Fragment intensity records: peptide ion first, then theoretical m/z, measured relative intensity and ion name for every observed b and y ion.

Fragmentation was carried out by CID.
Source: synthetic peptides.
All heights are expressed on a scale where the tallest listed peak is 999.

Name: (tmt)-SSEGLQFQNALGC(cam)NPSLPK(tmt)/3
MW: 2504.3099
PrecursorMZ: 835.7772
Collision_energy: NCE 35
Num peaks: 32
376.2757 140 y1
385.7523 70 y5^2+
404.2343 10 b2
442.7738 20 y6^2+
473.3285 999 y2
522.7891 10 y7^2+
533.2769 40 b3
551.2999 40 y8^2+
586.4125 90 y3
590.2983 20 b4
607.8419 30 y9^2+
643.3604 110 y10^2+
673.4446 50 y4
700.3819 50 y11^2+
703.3824 130 b5
764.4112 50 y12^2+
770.4974 290 y5
884.5403 70 y6
901.9747 10 y14^2+
978.5094 50 b7
987.0275 20 y16^2+
1044.5709 40 y7
1095.0647 10 y18^2+
1101.5924 100 y8
1106.5680 80 b8
1214.6765 20 y9
1220.6108 30 b9
1291.6479 70 b10
1404.7321 120 b11
1461.7535 20 b12
1621.7842 40 b13
1735.8271 40 b14

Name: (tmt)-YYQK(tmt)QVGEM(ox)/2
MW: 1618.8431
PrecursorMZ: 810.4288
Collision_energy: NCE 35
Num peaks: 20
352.1173 20 y3
393.2336 90 b1
451.1857 30 y4
521.3103 50 b4^2+
532.7840 10 y7^2+
556.2969 30 b2
579.2443 20 y5
585.3396 250 b5^2+
614.3157 30 y8^2+
634.8738 529 b6^2+
663.3845 160 b7^2+
684.3555 60 b3
727.9058 999 b8^2+
936.5022 30 y6
1041.6133 30 b4
1064.5608 20 y7
1169.6719 40 b5
1227.6241 30 y8
1268.7404 30 b6
1325.7618 10 b7

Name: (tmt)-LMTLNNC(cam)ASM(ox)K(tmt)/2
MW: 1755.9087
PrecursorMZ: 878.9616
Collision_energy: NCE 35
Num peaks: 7
343.2543 500 b1
376.2757 500 y1
474.2948 999 b2
575.3424 999 b3
688.4265 999 b4
802.4694 500 b5
1069.4968 500 y7

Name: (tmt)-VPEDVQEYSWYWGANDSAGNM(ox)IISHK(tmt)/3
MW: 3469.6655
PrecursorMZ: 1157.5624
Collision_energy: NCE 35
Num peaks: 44
376.2757 856 y1
513.3347 714 y2
544.3102 285 y7^2+
555.3340 143 b3
572.8209 856 y8^2+
600.3667 856 y3
608.3395 285 y9^2+
651.8555 714 y10^2+
670.3609 714 b4
709.3690 143 y11^2+
713.4507 714 y4
766.3904 428 y12^2+
769.4293 571 b5
801.9090 285 y13^2+
826.5348 571 y5
830.4197 856 y14^2+
897.4879 714 b6
923.4594 571 y15^2+
973.5702 571 y6
1004.9910 999 y16^2+
1026.5305 856 b7
1087.6132 571 y7
1098.0308 428 y17^2+
1141.5468 714 y18^2+
1144.6346 143 y8
1189.5939 856 b8
1215.6718 285 y9
1223.0784 143 y19^2+
1276.6259 714 b9
1287.5997 143 y20^2+
1302.7037 428 y10
1351.6290 428 y21^2+
1401.1632 428 y22^2+
1417.7307 143 y11
1458.6766 143 y23^2+
1462.7052 571 b10
1531.7736 285 y12
1548.2058 285 b25^2+
1571.7244 856 y25^2+
1625.7686 714 b11
1659.8322 428 y14
1811.8478 428 b12
1845.9115 143 y15
1939.9064 428 b14

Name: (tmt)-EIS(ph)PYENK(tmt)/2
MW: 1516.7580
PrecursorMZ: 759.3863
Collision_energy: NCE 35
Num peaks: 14
359.2128 100 b1
376.2757 60 y1
472.2969 100 b2
490.3187 160 y2
523.7415 10 y6^2+
619.3613 50 y3
639.2952 20 b3
782.4246 20 y4
879.4774 999 y5
899.4113 20 b5
1028.4539 110 b6
1046.4757 50 y6
1142.4968 30 b7
1159.5598 40 y7